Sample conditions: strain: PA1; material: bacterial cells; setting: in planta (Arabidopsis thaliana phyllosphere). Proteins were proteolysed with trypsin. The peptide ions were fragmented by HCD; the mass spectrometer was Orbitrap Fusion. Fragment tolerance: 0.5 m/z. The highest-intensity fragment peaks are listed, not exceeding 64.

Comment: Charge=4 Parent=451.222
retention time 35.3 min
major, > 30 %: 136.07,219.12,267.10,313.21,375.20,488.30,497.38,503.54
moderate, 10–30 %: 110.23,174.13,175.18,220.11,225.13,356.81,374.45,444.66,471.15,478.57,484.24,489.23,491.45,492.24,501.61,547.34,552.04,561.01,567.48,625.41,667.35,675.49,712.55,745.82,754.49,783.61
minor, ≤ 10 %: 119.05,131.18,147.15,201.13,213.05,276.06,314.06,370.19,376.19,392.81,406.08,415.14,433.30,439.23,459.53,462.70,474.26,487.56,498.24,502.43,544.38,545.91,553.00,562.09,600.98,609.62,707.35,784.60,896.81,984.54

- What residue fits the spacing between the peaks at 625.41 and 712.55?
  The residue matching the gap of 87.14 is serine (S), residue mass 87.03.

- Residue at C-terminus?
  R, that is, arginine.

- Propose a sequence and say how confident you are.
    YMGTNDHSIASHLVTR (confident)

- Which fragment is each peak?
  imm(H) = 110.23; imm(Y) = 136.07; y1 = 175.18; a2 = 267.10; y2 = 276.06; y5 2+ = 313.21; y6 2+ = 356.81; y10 3+ = 374.45; y3 = 375.20; y3 isotope = 376.19; y4 = 488.30; y4 isotope = 489.23; y14 3+ = 503.54; b10 2+ = 545.91; y10 2+ = 561.01; y5 = 625.41; y12 2+ = 675.49; y6 = 712.55; y14 2+ = 754.49; y7 = 783.61; y7 isotope = 784.60

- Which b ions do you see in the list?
  b10.